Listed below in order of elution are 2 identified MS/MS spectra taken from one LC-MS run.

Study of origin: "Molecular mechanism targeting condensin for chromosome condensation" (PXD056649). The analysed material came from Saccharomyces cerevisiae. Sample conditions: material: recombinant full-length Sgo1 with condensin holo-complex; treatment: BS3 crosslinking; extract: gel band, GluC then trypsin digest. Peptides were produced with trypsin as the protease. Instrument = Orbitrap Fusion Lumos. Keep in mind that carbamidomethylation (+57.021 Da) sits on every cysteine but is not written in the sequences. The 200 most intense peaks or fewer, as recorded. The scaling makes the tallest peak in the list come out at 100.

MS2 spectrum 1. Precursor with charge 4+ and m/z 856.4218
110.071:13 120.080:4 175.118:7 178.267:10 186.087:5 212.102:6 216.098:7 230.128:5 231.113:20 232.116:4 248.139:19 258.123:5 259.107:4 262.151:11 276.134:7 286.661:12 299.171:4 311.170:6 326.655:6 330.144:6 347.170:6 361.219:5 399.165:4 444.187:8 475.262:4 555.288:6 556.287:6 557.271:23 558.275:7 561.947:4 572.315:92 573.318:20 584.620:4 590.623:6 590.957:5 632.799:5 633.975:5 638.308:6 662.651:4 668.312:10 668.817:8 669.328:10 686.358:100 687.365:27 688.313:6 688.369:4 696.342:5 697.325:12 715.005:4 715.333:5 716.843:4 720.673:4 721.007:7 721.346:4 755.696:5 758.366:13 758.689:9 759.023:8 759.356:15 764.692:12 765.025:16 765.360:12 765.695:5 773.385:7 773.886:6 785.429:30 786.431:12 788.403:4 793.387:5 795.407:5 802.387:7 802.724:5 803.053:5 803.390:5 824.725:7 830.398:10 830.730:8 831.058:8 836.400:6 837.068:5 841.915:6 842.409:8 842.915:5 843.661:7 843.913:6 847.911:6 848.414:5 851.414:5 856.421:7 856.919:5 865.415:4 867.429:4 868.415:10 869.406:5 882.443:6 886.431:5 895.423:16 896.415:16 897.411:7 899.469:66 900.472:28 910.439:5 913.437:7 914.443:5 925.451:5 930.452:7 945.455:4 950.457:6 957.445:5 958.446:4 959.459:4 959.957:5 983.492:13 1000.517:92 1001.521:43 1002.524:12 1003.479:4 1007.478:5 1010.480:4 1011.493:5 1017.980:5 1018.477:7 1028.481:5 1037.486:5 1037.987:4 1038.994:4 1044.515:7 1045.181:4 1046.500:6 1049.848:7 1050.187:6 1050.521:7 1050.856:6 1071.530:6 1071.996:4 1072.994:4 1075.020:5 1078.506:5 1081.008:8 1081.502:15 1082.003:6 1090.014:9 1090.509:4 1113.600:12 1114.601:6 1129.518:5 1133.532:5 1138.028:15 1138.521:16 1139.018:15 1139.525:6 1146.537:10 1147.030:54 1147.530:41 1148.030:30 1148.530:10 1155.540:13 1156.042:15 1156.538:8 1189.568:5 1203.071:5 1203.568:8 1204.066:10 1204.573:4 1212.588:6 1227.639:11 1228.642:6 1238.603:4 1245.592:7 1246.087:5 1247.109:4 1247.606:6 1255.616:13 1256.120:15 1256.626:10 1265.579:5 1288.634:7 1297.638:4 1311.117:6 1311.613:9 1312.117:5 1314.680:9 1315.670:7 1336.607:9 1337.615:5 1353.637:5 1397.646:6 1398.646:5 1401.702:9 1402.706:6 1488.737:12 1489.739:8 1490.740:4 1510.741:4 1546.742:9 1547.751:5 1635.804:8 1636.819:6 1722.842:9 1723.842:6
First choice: QFANLMAHPNSAAPIHSFSSSNITNVNPNVSR (0.99)
Neutral mass: 3421.658 Da
Ion assignments: 110.071 is imm. H, 120.080 is imm. F, 175.118 is y1, 186.087 is internal AN, 212.102 is internal PN, 216.098 is internal TN, 248.139 is a2, 258.123 is b2-H2O, 259.107 is b2-NH3, 262.151 is y2, 276.134 is b2, 286.661 is y5++, 299.171 is internal ANL, 311.170 is internal VNP, 330.144 is b3-NH3, 347.170 is b3, 361.219 is y3, 444.187 is b4-NH3, 475.262 is y4, 555.288 is y5-NH3, 557.271 is b5-NH3, 558.275 is b5-NH3 isotope, 572.315 is y5, 573.318 is y5 isotope, 632.799 is b12-H2O++, 668.312 is b13-H2O++, 668.817 is b13-H2O++ isotope, 669.328 is y6-NH3, 686.358 is y6, 687.365 is y6 isotope, 688.313 is b6-NH3, 688.369 is y6 2nd isotope, 716.843 is b14-H2O++, 758.366 is b7-H2O, 759.356 is b7-NH3, 773.385 is b15-H2O++, 773.886 is b15-H2O++ isotope, 785.429 is y7, 786.431 is y7 isotope, 841.915 is b16-H2O++, 842.409 is b16-NH3++, 842.915 is b16-NH3++ isotope, 856.421 is p++++, 882.443 is y8-NH3, 895.423 is b8-H2O, 896.415 is b8-NH3, 897.411 is b8-NH3 isotope, 899.469 is y8, 900.472 is y8 isotope, 913.437 is b8, 914.443 is b8 isotope, 930.452 is y17++, 950.457 is y27+++, 959.459 is b18-NH3++, 959.957 is b18-NH3++ isotope, 1000.517 is y9, 1001.521 is y9 isotope, 1002.524 is y9 2nd isotope, 1010.480 is b9, 1011.493 is b19++, 1046.500 is b20-NH3++, 1049.848 is y30+++, 1050.187 is y30+++ isotope, 1050.521 is y30+++ 2nd isotope, 1050.856 is y30+++ 3rd isotope, 1090.014 is b21-NH3++, 1090.509 is b21-NH3++ isotope, 1113.600 is y10, 1114.601 is y10 isotope, 1146.537 is b22-H2O++, 1147.030 is b22-NH3++, 1147.530 is b22-NH3++ isotope, 1148.030 is b22-NH3++ 2nd isotope, 1148.530 is b22-NH3++ 3rd isotope, 1155.540 is b22++, 1156.042 is b22++ isotope, 1156.538 is b22++ 2nd isotope, 1203.071 is b23-H2O++, 1203.568 is b23-NH3++, 1204.066 is b23-NH3++ isotope, 1204.573 is b23-NH3++ 2nd isotope, 1227.639 is y11, 1228.642 is y11 isotope, 1247.109 is y24-NH3++, 1247.606 is y24-NH3++ isotope, 1255.616 is y24++, 1256.120 is y24++ isotope, 1256.626 is y24++ 2nd isotope, 1265.579 is b12-NH3, 1297.638 is y12-NH3, 1311.117 is b25-NH3++, 1311.613 is b25-NH3++ isotope, 1312.117 is b25-NH3++ 2nd isotope, 1314.680 is y12, 1336.607 is b13-NH3, 1337.615 is b13-NH3 isotope, 1353.637 is b13, 1401.702 is y13, 1402.706 is y13 isotope, 1488.737 is y14, 1489.739 is y14 isotope, 1490.740 is y14 2nd isotope, 1546.742 is b15-NH3, 1547.751 is b15-NH3 isotope, 1635.804 is y15, 1636.819 is y15 isotope, 1722.842 is y16, 1723.842 is y16 isotope

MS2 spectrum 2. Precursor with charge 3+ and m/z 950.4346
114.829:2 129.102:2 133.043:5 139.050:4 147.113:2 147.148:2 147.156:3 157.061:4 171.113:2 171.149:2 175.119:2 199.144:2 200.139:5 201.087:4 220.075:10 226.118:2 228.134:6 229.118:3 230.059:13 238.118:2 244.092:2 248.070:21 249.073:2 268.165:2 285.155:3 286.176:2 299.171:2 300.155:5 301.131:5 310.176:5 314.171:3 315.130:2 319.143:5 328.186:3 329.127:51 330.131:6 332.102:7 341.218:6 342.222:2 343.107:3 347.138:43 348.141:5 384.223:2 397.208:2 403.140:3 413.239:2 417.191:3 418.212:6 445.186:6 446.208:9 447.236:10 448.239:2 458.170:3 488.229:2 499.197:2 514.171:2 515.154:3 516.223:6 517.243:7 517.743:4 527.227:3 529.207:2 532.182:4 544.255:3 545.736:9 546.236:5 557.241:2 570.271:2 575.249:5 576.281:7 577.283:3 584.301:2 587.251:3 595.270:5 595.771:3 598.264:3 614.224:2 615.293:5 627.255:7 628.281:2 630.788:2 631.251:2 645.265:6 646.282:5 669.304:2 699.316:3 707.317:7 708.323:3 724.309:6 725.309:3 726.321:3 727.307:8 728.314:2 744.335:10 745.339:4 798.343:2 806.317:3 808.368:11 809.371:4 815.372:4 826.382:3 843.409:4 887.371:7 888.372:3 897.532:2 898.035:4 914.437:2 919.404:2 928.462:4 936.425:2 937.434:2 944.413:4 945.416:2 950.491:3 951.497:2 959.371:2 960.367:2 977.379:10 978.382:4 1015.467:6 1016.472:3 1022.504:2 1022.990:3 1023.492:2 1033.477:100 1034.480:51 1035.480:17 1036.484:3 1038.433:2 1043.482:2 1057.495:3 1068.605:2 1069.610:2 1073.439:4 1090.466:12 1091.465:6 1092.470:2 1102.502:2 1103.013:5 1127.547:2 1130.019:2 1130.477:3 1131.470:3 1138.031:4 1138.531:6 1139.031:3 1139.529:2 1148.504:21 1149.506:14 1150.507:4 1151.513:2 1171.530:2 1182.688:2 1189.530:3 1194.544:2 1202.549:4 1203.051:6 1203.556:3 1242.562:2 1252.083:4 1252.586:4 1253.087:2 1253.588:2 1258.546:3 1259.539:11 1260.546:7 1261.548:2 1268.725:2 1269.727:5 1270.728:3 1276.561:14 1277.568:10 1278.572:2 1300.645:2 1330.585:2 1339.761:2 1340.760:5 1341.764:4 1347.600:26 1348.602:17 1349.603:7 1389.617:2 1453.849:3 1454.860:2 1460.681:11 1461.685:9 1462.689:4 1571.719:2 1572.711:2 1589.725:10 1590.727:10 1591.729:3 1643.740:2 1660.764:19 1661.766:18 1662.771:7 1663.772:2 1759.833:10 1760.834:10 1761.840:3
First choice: CSVVEACGNIVAELAQDPQTMEHYK (0.99)
Neutral mass: 2848.282 Da
Ion assignments: 129.102 is y1-H2O, 133.043 is a1, 147.113 is y1, 171.113 is internal VA, 171.149 is internal VV-CO, 199.144 is internal VV, 200.139 is internal NI-CO, 201.087 is internal EA, 220.075 is a2, 226.118 is internal PQ, 228.134 is internal NI, 229.118 is internal VE, 230.059 is b2-H2O, 244.092 is internal QD, 248.070 is b2, 249.073 is b2 isotope, 268.165 is internal SVV-H2O, 285.155 is internal GNI, 286.176 is internal SVV, 300.155 is internal VEA, 301.131 is internal HY, 310.176 is y2, 314.171 is internal AEL, 315.130 is internal AQD, 319.143 is a3, 328.186 is internal VVE, 329.127 is b3-H2O, 330.131 is b3-H2O isotope, 332.102 is internal CGN, 347.138 is b3, 348.141 is b3 isotope, 384.223 is internal GNIV, 403.140 is internal ACGN, 413.239 is internal IVAE, 418.212 is a4, 445.186 is internal CGNI, 446.208 is b4, 447.236 is y3, 448.239 is y3 isotope, 499.197 is internal TMEH, 517.243 is y8++, 517.743 is y8++ isotope, 557.241 is b5-H2O, 575.249 is b5, 576.281 is y4, 577.283 is y4 isotope, 587.251 is internal PQTME, 628.281 is b6-H2O, 646.282 is b6, 707.317 is y5, 708.323 is y5 isotope, 724.309 is internal PQTMEH, 725.309 is internal PQTMEH isotope, 806.317 is b7, 808.368 is y6, 809.371 is y6 isotope, 919.404 is y7-NH3, 936.425 is y7, 937.434 is y7 isotope, 959.371 is b9-H2O, 960.367 is b9-H2O isotope, 977.379 is b9, 978.382 is b9 isotope, 1015.467 is y8-H2O, 1016.472 is y8-H2O isotope, 1033.477 is y8, 1034.480 is y8 isotope, 1035.480 is y8 2nd isotope, 1036.484 is y8 3rd isotope, 1073.439 is b10-NH3, 1090.466 is b10, 1091.465 is b10 isotope, 1092.470 is b10 2nd isotope, 1102.502 is y19++, 1103.013 is y19++ isotope, 1138.031 is y20++, 1138.531 is y20++ isotope, 1139.031 is y20++ 2nd isotope, 1139.529 is y20++ 3rd isotope, 1148.504 is y9, 1149.506 is y9 isotope, 1150.507 is y9 2nd isotope, 1151.513 is y9 3rd isotope, 1171.530 is b11-H2O, 1189.530 is b11, 1202.549 is y21++, 1203.051 is y21++ isotope, 1203.556 is y21++ 2nd isotope, 1242.562 is b12-H2O, 1252.083 is y22++, 1252.586 is y22++ isotope, 1253.087 is y22++ 2nd isotope, 1253.588 is y22++ 3rd isotope, 1258.546 is y10-H2O, 1259.539 is y10-NH3, 1260.546 is y10-NH3 isotope, 1261.548 is y10-NH3 2nd isotope, 1276.561 is y10, 1277.568 is y10 isotope, 1278.572 is y10 2nd isotope, 1330.585 is y11-NH3, 1347.600 is y11, 1348.602 is y11 isotope, 1349.603 is y11 2nd isotope, 1389.617 is b13, 1460.681 is y12, 1461.685 is y12 isotope, 1462.689 is y12 2nd isotope, 1571.719 is y13-H2O, 1572.711 is y13-H2O isotope, 1589.725 is y13, 1590.727 is y13 isotope, 1591.729 is y13 2nd isotope, 1643.740 is y14-NH3, 1660.764 is y14, 1661.766 is y14 isotope, 1662.771 is y14 2nd isotope, 1663.772 is y14 3rd isotope, 1759.833 is y15, 1760.834 is y15 isotope, 1761.840 is y15 2nd isotope